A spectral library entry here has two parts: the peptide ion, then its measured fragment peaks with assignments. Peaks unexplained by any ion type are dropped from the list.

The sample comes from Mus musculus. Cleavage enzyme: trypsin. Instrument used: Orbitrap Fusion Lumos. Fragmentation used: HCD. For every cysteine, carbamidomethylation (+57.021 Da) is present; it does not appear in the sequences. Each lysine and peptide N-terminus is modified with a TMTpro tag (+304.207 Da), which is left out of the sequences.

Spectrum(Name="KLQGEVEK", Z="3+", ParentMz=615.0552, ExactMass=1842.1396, mz_values=[305.215, 369.263, 425.805, 451.320, 489.833, 580.359, 582.866, 609.383, 632.401, 679.431, 696.921, 737.519, 865.495, 993.555, 1106.645], intensity_values=[80, 42, 32, 100, 43, 68, 74, 27, 31, 59, 37, 22, 78, 38, 51], ion=["cleaved tag", "b1(2+)", "b2(2+)", "y1", "b3(2+)", "y2", "b5(2+)", "prec-17(3+)", "b6(2+)", "y3", "b7(2+)", "b1", "y5", "y6", "y7"])
Assignment confidence: 99%

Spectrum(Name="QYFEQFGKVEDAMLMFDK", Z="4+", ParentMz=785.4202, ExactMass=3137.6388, mz_values=[102.055, 104.053, 120.081, 136.076, 258.109, 305.214, 433.272, 451.320, 490.332, 566.349, 596.338, 637.401, 713.416, 736.471, 743.401, 818.954, 844.456, 872.449, 990.527, 1000.505, 1026.040, 1091.565, 1092.060], intensity_values=[10, 18, 87, 21, 14, 20, 29, 93, 15, 95, 49, 16, 100, 15, 40, 45, 24, 33, 21, 49, 23, 23, 53], ion=["immonium E", "immonium M", "immonium F", "immonium Y", "internal EQ", "cleaved tag", "b1", "y1", "internal GK", "y2", "b2", "internal FGK", "y3", "internal FGKV", "b3", "b8(2+)", "y4", "b4", "b11(2+)", "b5", "b12(2+)", "b13(2+)", "b13(2+) 13C"])
Assignment confidence: 99%

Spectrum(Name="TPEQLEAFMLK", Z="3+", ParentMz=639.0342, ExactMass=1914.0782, mz_values=[101.071, 102.055, 120.081, 201.087, 225.124, 227.103, 243.134, 305.214, 314.172, 355.161, 406.262, 451.320, 564.404, 632.359, 695.446, 760.417, 842.515, 873.506, 913.551, 1002.542, 1073.576], intensity_values=[8, 9, 32, 5, 4, 6, 19, 18, 5, 13, 50, 100, 67, 34, 36, 98, 19, 13, 7, 7, 18], ion=["immonium Q", "immonium E", "immonium F", "internal EA", "internal LE-18", "internal PE", "internal LE", "cleaved tag", "internal LEA", "internal PEQ", "b1", "y1", "y2", "b3", "y3", "b4", "y4", "b5", "y5", "b6", "b7"])
Assignment confidence: 99%

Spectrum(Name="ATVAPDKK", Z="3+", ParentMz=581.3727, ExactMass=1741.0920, mz_values=[305.215, 348.257, 376.252, 442.315, 451.321, 477.300, 548.354, 558.358, 576.369, 583.874, 633.410, 646.400, 647.406, 683.932, 859.486, 883.619, 1095.705, 1166.742], intensity_values=[47, 19, 71, 63, 53, 54, 59, 17, 64, 51, 12, 22, 100, 39, 56, 16, 69, 30], ion=["cleaved tag", "a1", "b1", "y2(2+)", "y1", "b2", "y4(2+)", "b3-18", "b3", "y5(2+)", "y6(2+)", "b7(2+)", "b4", "y7(2+)", "b6", "y2", "y4", "y5"])
Assignment confidence: 99%

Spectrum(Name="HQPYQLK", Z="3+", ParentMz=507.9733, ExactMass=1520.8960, mz_values=[101.071, 110.071, 136.076, 221.641, 233.129, 261.124, 285.670, 292.130, 305.215, 325.192, 325.682, 334.196, 389.182, 407.215, 414.279, 415.728, 442.274, 451.321, 471.244, 476.794, 479.758, 502.301, 542.338, 564.405, 570.333, 674.452, 675.438, 692.464, 830.451, 855.529, 952.580], intensity_values=[18, 4, 11, 9, 42, 17, 85, 7, 12, 3, 3, 16, 21, 3, 26, 16, 100, 74, 5, 4, 10, 3, 17, 67, 87, 8, 27, 34, 5, 13, 14], ion=["immonium Q", "immonium H", "immonium Y", "b1(2+)", "internal PY-28", "internal PY", "b2(2+)", "internal YQ", "cleaved tag", "b3-18(2+)", "b3-17(2+)", "b3(2+)", "internal QPY", "b4-17(2+)", "a1", "b4(2+)", "b1", "y1", "b5-17(2+)", "y5(2+)", "b5(2+)", "prec-17(3+)", "a2", "y2", "b2", "y3-18", "y3-17", "y3", "b4", "y4", "y5"])
Assignment confidence: 99%